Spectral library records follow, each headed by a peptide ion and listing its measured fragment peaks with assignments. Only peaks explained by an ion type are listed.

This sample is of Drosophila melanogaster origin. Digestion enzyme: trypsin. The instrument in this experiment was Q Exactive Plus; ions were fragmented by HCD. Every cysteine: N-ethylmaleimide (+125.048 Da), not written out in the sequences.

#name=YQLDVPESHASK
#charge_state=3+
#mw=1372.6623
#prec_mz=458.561
No.,mz,rel_int %,annotation
1,101.071,4,imm(Q)
2,102.055,5,imm(E)
3,110.072,6,imm(H)
4,129.102,16,y_1-18
5,130.086,5,y_1-17
6,136.076,100,imm(Y)
7,147.113,6,y_1
8,199.108,3,int PE-28
9,201.123,18,int LD-28
10,227.102,3,int PE
11,229.118,21,int LD
12,275.102,10,b_2-17
13,292.129,27,b_2
14,305.182,4,y_3
15,328.187,3,int LDV
16,369.183,8,y_7-18^2+
17,378.188,46,y_7^2+
18,427.723,9,y_8^2+
19,442.240,3,y_4
20,520.240,4,b_4
21,529.274,11,y_5
22,541.777,8,y_10^2+
23,597.300,5,y_11-17^2+
24,658.316,8,y_6
25,737.356,4,y_7-18
26,755.368,60,y_7
27,854.437,5,y_8
28,969.459,4,y_9
$$$$
Confidence in the match: 99%